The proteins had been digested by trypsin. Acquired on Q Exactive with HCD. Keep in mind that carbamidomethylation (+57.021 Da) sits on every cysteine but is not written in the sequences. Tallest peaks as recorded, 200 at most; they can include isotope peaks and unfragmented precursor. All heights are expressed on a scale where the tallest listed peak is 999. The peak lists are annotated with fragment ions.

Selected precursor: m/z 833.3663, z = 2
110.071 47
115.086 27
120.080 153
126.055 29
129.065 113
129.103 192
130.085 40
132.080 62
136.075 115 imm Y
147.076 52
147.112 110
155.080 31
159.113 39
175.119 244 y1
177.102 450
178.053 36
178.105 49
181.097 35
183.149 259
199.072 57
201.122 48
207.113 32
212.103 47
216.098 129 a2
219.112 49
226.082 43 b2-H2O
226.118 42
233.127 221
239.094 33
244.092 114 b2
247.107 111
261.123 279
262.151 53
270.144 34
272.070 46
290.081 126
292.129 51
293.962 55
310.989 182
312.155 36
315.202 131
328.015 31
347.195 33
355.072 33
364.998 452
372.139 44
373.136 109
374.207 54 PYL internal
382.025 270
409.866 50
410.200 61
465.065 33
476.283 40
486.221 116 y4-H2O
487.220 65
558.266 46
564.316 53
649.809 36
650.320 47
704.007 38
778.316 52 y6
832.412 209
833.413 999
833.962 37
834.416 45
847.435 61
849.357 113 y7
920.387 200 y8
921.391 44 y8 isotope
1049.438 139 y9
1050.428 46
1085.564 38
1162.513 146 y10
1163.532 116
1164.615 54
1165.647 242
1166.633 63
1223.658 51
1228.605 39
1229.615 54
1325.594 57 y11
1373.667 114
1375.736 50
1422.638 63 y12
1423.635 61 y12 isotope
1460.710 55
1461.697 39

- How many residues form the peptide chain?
  It contains 14 residues.

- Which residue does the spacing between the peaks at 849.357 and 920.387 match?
  Peak-to-peak difference 71.030; matches alanine (A), residue mass 71.037.

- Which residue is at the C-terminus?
  R (arginine).

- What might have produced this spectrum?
  NEPYLEAACNDVDR - near certain

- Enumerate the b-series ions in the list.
  b2.

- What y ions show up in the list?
  y1, y6, y7, y8, y9, y10, y11 and y12.

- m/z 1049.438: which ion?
  Identity of m/z 1049.438: y9 - the last 9 residues (EAACNDVDR), charge 1+.